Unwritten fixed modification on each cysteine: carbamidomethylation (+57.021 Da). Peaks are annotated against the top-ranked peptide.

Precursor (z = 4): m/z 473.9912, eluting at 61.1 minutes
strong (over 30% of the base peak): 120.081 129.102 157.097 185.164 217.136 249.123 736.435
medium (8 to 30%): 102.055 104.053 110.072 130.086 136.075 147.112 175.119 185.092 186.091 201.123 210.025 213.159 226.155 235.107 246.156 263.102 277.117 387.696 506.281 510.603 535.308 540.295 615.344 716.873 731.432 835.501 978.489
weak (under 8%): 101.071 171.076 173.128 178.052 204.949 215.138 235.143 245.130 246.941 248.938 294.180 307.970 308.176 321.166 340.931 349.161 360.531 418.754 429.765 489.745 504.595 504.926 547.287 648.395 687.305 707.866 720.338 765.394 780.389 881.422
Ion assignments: 147.112 y1 | 294.180 y2 | 780.389 y6 | 881.422 y7 | 978.489 y8 | 489.745 y8++ | 716.873 y12++ | 765.394 y13++ | 510.603 y13+++ | 277.117 b2 | 129.102 y1-H2O | 130.086 y1-NH3 | 707.866 y12-H2O++ | 249.123 a2 | 101.071 imm(Q) | 102.055 imm(E) | 120.081 imm(F)
Peptide call: FESPPKTQPTEDNKFK (99%)
Modifications: none
Precursor mass error: +2.2 ppm
Intensity explained: 38%
Cleavages seen: 8 of 15
Protein match: DNA (cytosine-5)-methyltransferase 1 (DNMT1, P26358)
Protein positions: 876-891
Precursor neutral mass: 1891.936 Da
Residues the ladder does not order: F1-E2, P5-Q8, E11-K14

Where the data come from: Species sampled: Homo sapiens. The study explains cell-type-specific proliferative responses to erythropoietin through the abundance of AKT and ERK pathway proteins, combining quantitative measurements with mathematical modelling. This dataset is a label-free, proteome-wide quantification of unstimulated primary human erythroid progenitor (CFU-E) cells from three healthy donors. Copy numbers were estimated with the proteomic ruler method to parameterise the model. Conditions of this sample: strain: primary erythroid progenitor (CFU-E) cells; material: whole cell lysate; clinical group: healthy donor; treatment: unstimulated, growth factor deprived; method: label-free LC-MS/MS, Q Exactive. Digestion of the proteins employed trypsin. These are HCD spectra.